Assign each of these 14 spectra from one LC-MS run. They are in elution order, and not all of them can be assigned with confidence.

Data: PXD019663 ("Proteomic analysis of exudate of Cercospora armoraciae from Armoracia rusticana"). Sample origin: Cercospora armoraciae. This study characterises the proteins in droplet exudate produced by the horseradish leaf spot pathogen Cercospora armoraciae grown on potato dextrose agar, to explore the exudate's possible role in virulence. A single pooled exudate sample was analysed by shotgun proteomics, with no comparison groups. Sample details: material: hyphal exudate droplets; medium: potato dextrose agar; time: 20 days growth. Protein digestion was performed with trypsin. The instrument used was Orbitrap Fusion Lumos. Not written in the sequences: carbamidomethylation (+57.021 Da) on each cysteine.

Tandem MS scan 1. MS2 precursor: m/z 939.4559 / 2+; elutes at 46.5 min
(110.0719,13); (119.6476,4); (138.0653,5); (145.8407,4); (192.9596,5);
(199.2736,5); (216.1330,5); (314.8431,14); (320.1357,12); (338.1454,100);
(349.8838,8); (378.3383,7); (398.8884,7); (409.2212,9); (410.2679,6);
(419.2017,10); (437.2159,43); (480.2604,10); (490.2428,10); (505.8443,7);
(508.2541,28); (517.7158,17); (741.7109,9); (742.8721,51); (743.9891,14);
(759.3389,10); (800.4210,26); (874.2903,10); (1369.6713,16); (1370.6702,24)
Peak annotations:
800.4210 y7
1369.6713 y13
338.1454 b3 +EAH
437.2159 b4 +V
508.2541 b5 +A
320.1357 b3-H2O
419.2017 b4-H2O
490.2428 b5-H2O
409.2212 a4
480.2604 a5
110.0719 imm H
1370.6702 y13 13C
Proposed peptides:
- EAHVAPEASANPEAVQEK selected as M+1, 60%
- other, 40%
Precursor neutral mass: 1876.897 Da (M+1 peak)

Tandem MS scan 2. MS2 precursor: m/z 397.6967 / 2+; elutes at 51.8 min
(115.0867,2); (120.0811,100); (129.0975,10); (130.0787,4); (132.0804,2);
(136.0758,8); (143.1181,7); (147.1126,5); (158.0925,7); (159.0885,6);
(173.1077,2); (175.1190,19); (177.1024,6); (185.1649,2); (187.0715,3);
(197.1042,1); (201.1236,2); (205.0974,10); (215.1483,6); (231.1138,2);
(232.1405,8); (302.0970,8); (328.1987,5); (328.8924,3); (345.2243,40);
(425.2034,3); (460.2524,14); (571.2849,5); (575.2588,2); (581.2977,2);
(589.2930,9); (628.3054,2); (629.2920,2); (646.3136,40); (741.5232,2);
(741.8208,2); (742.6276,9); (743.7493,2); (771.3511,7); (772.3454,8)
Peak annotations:
175.1190 y1 +R
232.1405 y2 +G
345.2243 y3 +L
460.2524 y4 +D
589.2930 y5 +E
646.3136 y6 +G
205.0974 b2 +FG
158.0925 y1-NH3
328.1987 y3-NH3
571.2849 y5-H2O
628.3054 y6-H2O
629.2920 y6-NH3
177.1024 a2
187.0715 int GE
302.0970 int GED
120.0811 imm F
Proposed peptides:
- FGEDLGR selected as M+1, 99%
Precursor neutral mass: 793.379 Da (M+1 peak)

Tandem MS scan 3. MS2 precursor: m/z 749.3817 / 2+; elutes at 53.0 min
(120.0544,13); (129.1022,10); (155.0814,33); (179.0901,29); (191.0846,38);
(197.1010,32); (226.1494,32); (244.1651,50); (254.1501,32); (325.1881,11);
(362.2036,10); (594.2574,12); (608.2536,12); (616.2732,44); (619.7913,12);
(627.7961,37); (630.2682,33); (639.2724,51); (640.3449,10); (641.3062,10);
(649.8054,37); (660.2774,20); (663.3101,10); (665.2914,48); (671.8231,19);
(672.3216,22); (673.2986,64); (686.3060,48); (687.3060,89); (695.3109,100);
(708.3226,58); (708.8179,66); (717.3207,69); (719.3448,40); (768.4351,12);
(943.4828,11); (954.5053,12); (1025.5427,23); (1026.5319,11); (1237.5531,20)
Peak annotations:
362.2036 y3 +NTK
768.4351 y7
954.5053 y9 +AD
1025.5427 y10 +A
129.1022 y1-H2O
155.0814 b2-CH4SO
191.0846 a2
Proposed peptides:
- M[Oxidation]APGVAADVGHINTK selected as M+1, 55%
- other, 45%
Precursor neutral mass: 1496.749 Da (M+1 peak)

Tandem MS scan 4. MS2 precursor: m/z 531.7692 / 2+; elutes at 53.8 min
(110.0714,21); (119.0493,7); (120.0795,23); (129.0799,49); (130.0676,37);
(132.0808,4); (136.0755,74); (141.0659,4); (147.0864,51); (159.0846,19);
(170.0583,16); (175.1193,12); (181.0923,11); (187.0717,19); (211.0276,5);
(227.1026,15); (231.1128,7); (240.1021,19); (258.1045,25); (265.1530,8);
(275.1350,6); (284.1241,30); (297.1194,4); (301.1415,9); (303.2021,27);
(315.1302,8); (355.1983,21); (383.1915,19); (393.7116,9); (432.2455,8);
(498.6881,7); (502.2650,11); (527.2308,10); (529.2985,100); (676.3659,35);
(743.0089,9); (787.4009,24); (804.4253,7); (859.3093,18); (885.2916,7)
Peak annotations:
303.2021 y3 +GVK
432.2455 y4 +E
529.2985 y5 +P
265.1530 y5²⁺
676.3659 y6 +F
804.4253 y7 +Q
787.4009 y7-NH3
393.7116 y7-H2O²⁺
284.1241 int PEG
297.1194 int GEQ-H2O
315.1302 int GEQ
383.1915 int PEGV
120.0795 imm F
Proposed peptides:
- AGEQFPEGVK selected as M+1, 99%
Precursor neutral mass: 1061.524 Da (M+1 peak)

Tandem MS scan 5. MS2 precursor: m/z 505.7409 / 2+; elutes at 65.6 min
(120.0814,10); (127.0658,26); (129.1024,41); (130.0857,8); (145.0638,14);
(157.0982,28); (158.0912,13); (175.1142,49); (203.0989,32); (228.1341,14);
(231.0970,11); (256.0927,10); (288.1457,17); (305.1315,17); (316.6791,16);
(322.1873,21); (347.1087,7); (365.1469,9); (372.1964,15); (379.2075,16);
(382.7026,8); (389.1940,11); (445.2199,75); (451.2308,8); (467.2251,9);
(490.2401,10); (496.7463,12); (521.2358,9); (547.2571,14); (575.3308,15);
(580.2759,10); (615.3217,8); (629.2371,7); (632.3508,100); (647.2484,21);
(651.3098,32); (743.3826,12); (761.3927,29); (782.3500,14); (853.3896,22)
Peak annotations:
322.1873 y2 +FR
451.2308 y3 +E
580.2759 y4 +E
651.3098 y5 +A
782.3500 y6 +M
853.3896 y7 +A
157.0982 b2 +GV
228.1341 b3 +A
158.0912 y1-NH3
129.1024 a2
120.0814 imm F
Proposed peptides:
- GVAMAEEFR selected as M+1, 90%
Precursor neutral mass: 1009.467 Da (M+1 peak)

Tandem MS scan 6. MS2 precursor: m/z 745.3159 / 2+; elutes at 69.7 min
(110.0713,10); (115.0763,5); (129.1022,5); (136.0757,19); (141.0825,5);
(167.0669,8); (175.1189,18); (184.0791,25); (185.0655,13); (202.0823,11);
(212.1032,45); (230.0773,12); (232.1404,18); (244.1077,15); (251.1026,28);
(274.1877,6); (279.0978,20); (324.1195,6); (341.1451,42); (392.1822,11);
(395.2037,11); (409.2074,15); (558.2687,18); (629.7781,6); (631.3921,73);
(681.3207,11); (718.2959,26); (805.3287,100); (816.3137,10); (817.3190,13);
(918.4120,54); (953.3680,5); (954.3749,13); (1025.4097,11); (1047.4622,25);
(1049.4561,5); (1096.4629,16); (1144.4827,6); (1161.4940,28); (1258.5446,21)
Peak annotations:
175.1189 y1 +R
232.1404 y2 +G
395.2037 y3 +Y
558.2687 y4 +Y
718.2959 y5 +C
805.3287 y6 +S
918.4120 y7 +L
1047.4622 y8 +E
1161.4940 y9 +N
1258.5446 y10 +P
629.7781 y10²⁺
230.0773 b2 +ND
1144.4827 y9-NH3
202.0823 a2
212.1032 int PN
341.1451 int PNE
136.0757 imm Y
Proposed peptides:
- NDPNELSCYYGR selected as M+2, 99%
Precursor neutral mass: 1488.617 Da (M+2 peak)

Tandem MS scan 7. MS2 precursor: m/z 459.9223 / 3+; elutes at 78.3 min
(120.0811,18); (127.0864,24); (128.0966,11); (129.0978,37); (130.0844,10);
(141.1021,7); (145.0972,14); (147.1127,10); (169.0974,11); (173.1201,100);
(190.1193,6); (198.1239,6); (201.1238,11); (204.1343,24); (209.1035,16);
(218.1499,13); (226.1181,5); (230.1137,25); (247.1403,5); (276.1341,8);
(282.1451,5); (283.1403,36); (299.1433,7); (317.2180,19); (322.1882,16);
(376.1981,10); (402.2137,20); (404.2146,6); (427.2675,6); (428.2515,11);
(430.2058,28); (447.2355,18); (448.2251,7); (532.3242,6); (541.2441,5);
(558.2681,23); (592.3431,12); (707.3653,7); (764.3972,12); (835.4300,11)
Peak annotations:
147.1127 y1 +K
218.1499 y2 +A
404.2146 y4 +AD
209.1035 b2 +AH
322.1882 b3 +I
532.3242 b5 +PL
130.0844 y1-NH3
201.1238 y2-NH3
Proposed peptides:
- AHIPLEQALADAK selected as M+1, 85%
- other, 15%
Precursor neutral mass: 1376.745 Da (M+1 peak)

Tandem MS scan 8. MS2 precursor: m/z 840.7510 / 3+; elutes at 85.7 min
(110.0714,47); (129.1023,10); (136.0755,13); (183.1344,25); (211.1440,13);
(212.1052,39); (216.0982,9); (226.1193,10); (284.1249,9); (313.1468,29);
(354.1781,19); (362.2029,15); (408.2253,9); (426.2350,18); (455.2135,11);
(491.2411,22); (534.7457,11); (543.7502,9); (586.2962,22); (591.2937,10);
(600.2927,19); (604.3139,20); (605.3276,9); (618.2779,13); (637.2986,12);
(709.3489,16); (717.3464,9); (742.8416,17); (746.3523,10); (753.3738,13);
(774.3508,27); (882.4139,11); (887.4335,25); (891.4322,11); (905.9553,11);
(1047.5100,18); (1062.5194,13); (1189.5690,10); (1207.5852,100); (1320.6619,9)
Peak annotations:
362.2029 y3 +NTK
491.2411 y4 +E
753.3738 y6 +YV
882.4139 y7 +E
1207.5852 y10 +PLD
1320.6619 y11 +I
905.9553 y15²⁺
1047.5100 y18²⁺ +PGE
211.1440 b2 +LP
426.2350 b4 +NT
709.3489 b7 +PGE
1062.5194 b10 +PQQ
600.2927 b11²⁺ +H
129.1023 y1-H2O
1189.5690 y10-H2O
408.2253 b4-H2O
591.2937 b11-H2O²⁺
216.0982 int NT
226.1193 int PQ
284.1249 int PGE
354.1781 int PQQ
455.2135 int PLDE
618.2779 int PLDEY
717.3464 int PLDEYV
110.0714 imm H
136.0755 imm Y
Proposed peptides:
- LPNTPGEPQQHIPLDEYVENTK selected as M+1, 90%
Precursor neutral mass: 2519.231 Da (M+1 peak)

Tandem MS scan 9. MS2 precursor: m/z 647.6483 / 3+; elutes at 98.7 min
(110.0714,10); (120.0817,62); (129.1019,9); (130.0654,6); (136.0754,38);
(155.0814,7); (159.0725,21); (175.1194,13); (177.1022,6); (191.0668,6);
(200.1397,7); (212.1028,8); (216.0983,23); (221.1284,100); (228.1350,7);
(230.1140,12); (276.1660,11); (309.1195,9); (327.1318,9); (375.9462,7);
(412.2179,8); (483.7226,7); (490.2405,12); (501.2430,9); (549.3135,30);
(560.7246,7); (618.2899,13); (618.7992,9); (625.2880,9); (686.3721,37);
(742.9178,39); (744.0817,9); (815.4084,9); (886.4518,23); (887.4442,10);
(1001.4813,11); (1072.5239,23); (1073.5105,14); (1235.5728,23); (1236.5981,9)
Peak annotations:
175.1194 y1 +R
549.3135 y5
686.3721 y6 +H
815.4084 y7 +E
886.4518 y8 +A
1001.4813 y9 +D
501.2430 y9²⁺
1072.5239 y10 +A
1235.5728 y11 +Y
618.2899 y11²⁺
221.1284 a2
200.1397 int NL-CO
212.1028 int QT-H2O
216.0983 int TN
228.1350 int NL
230.1140 int QT
110.0714 imm H
120.0817 imm F
136.0754 imm Y
Proposed peptides:
- TFQTNLYADAEHGFAVR selected as M+1, 95%
Precursor neutral mass: 1939.923 Da (M+1 peak)

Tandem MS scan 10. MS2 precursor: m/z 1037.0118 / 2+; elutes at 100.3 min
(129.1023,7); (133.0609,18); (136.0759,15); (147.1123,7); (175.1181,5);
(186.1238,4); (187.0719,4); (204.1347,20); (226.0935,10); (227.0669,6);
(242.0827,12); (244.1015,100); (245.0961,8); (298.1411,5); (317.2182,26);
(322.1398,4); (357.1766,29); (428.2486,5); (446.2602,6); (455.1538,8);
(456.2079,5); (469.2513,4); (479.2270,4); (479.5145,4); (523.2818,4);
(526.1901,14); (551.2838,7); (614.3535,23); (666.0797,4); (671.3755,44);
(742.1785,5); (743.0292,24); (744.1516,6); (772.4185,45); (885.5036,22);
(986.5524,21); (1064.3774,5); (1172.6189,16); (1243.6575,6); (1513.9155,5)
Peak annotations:
147.1123 y1 +K
204.1347 y2 +G
317.2182 y3 +L
446.2602 y4 +E
614.3535 y6 +PA
671.3755 y7 +G
772.4185 y8 +T
885.5036 y9 +I
986.5524 y10 +T
1172.6189 y11 +W
1243.6575 y12 +A
357.1766 b3 +DQI
129.1023 y1-H2O
186.1238 y2-H2O
428.2486 y4-H2O
227.0669 b2-NH3
298.1411 int PAE
Proposed peptides:
- DQIQN[Deamidated]GGNAWTITGPAELGK selected as M+2, 80%
- DQIQNGGN[Deamidated]AWTITGPAELGK selected as M+2, 5%
- other, 15%
Precursor neutral mass: 2072.009 Da (M+2 peak)

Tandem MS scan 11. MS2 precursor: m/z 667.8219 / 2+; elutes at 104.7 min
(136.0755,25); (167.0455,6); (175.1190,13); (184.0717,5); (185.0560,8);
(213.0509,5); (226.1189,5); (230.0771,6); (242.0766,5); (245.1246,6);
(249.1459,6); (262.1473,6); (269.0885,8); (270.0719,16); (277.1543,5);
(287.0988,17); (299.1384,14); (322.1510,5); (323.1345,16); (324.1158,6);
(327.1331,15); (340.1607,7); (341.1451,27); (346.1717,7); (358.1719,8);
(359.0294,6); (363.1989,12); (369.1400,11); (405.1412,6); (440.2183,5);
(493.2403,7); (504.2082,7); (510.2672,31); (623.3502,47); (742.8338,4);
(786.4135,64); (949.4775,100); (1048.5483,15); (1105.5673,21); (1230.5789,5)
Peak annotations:
175.1190 y1 +R
363.1989 y3 +TS
510.2672 y4 +F
623.3502 y5 +L
786.4135 y6 +Y
949.4775 y7 +Y
1048.5483 y8 +V
1105.5673 y9 +G
230.0771 b2 +NN[Deamidated]
287.0988 b3 +G
245.1246 y2-NH3
346.1717 y3-NH3
493.2403 y4-NH3
213.0509 b2-NH3
269.0885 b3-H2O
270.0719 b3-NH3
369.1400 b4-NH3
277.1543 int YL
299.1384 int YY-CO
327.1331 int YY
440.2183 int YYL
136.0755 imm Y
Proposed peptides:
- NN[Deamidated]GVYYLFTSR, 90%
- N[Deamidated]NGVYYLFTSR, 5%
Precursor neutral mass: 1333.629 Da

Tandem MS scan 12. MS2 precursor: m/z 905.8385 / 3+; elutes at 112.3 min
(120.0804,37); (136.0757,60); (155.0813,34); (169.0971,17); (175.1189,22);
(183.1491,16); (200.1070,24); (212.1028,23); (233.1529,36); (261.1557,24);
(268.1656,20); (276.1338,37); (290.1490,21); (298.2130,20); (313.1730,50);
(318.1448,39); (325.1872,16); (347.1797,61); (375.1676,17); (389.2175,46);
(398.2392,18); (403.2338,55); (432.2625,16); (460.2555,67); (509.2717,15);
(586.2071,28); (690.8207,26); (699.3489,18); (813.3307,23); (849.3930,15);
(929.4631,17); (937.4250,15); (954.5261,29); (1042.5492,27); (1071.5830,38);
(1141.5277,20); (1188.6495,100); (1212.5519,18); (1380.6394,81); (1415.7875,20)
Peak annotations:
1188.6495 y11
1415.7875 y13 +NL
1071.5830 y21²⁺
261.1557 b2 +IF
389.2175 b3 +Q
460.2555 b4 +A
432.2625 a4
325.1872 int NLP
120.0804 imm F
Proposed peptides:
- IFQALPASGLTSLNLPATSSKDEILK selected as M+1, 60%
- other, 40%
Precursor neutral mass: 2714.494 Da (M+1 peak)

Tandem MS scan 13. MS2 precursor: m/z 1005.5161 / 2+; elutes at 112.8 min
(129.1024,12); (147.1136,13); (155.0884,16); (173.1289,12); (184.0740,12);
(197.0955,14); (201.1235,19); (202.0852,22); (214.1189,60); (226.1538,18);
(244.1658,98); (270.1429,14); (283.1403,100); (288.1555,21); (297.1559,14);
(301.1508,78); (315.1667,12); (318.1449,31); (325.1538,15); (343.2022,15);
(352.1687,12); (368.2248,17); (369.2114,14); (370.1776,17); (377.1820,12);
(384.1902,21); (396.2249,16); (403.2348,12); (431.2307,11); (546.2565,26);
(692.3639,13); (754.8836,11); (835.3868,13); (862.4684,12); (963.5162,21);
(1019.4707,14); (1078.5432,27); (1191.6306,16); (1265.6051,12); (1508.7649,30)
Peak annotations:
147.1136 y1 +K
244.1658 y2 +P
692.3639 y6
862.4684 y8 +GL
963.5162 y9 +T
1078.5432 y10 +D
1191.6306 y11 +I
1508.7649 y14 +PGY
754.8836 y14²⁺
214.1189 b2 +VN
301.1508 b3 +S
129.1024 y1-H2O
226.1538 y2-H2O
283.1403 b3-H2O
396.2249 b4-H2O
173.1289 int SI-CO
201.1235 int SI
270.1429 int SIS-H2O
288.1555 int SIS
297.1559 int NSI-H2O
315.1667 int NSI
318.1449 int PGY
431.2307 int PGYI
546.2565 int PGYID
Proposed peptides:
- VNSISPGYIDTGLSDFVPK selected as M+1, 99%
Precursor neutral mass: 2009.018 Da (M+1 peak)

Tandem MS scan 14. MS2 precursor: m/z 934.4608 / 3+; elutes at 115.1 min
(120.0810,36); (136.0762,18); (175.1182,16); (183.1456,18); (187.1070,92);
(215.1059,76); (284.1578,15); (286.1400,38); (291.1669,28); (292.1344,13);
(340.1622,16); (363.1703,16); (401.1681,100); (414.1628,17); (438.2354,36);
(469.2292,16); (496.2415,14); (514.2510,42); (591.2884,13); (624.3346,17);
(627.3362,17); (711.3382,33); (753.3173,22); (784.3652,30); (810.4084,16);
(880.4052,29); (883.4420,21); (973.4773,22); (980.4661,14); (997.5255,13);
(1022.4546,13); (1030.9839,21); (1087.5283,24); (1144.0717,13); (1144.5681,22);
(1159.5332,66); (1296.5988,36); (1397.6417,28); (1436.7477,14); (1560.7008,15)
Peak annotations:
175.1182 y1 +R
711.3382 y6
810.4084 y7 +V
973.4773 y8 +Y
1159.5332 y10 +GE
1296.5988 y11 +H
1397.6417 y12 +T
1560.7008 y13 +Y
880.4052 y15²⁺ +AQ
980.4661 y17²⁺ +SI
1030.9839 y18²⁺ +T
1087.5283 y19²⁺ +L
1144.0717 y20²⁺ +I
215.1059 b2 +DV
286.1400 b3 +A
401.1681 b4 +D
514.2510 b5 +I
627.3362 b6 +I
496.2415 b5-H2O
187.1070 a2
136.0762 imm Y
1144.5681 y20²⁺ 13C
Proposed peptides:
- DVADIILTSIAQYTHGEYVSTQGYR selected as M+1, 99%
Precursor neutral mass: 2800.361 Da (M+1 peak)